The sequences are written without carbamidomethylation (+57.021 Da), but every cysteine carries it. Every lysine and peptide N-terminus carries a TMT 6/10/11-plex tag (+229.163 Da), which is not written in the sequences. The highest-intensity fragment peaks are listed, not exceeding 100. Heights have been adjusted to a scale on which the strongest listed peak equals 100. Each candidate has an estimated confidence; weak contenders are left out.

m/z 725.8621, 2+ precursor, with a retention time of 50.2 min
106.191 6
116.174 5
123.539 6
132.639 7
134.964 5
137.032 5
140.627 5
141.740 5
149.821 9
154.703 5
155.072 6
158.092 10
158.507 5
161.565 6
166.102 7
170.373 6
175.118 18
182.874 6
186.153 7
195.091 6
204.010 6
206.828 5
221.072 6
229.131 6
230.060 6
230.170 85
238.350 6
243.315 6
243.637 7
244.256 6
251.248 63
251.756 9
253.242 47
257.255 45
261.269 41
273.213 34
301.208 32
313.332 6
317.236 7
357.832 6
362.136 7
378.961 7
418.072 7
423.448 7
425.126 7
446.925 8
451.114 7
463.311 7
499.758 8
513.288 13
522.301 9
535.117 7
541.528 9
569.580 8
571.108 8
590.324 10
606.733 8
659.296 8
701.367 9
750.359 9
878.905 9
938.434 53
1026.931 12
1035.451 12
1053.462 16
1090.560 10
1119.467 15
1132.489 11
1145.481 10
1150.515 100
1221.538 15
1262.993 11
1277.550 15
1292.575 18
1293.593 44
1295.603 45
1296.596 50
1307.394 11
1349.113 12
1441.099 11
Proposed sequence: APDTSCSSQIR
Match confidence: confident
Alternatives: none in contention
Elemental formula: C55[13C]4H100N17[15N]O22S
Calculated mass: 1449.7085 Da
Mass error: +0.8 ppm
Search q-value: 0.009
Protein match: Collagen, type IV, alpha (MGAL_10B056450, A0A8B6EZ83)
Location: 17-27
Organism: Mytilus galloprovincialis
Specificity: one end was not made by the enzyme
Stretches of unproven order: T4-S5, Q9-I10
Explained peaks: 175.118 is y1, 590.324 is y5, 750.359 is y6, 938.434 is y8, 1053.462 is y9, 1150.515 is y10, 301.208 is b1, 513.288 is b3, 701.367 is b5, 1035.451 is b8, 158.092 is y1-NH3, 1132.489 is y10-H2O, 273.213 is a1, 230.170 is whole tag

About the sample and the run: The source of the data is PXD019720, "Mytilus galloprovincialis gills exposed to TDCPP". Sampled organism(s): Mytilus galloprovincialis. Recorded for this sample: run type: fraction series; material: gills; mixed conditions: control, solvent control (acetone) and TDCPP 10 µg/L at 7 and 28 days; extract: high pH reversed-phase peptide fraction; fraction: fraction 3. Peptides were generated by digestion with trypsin. Note that the instrument was LTQ Orbitrap Elite.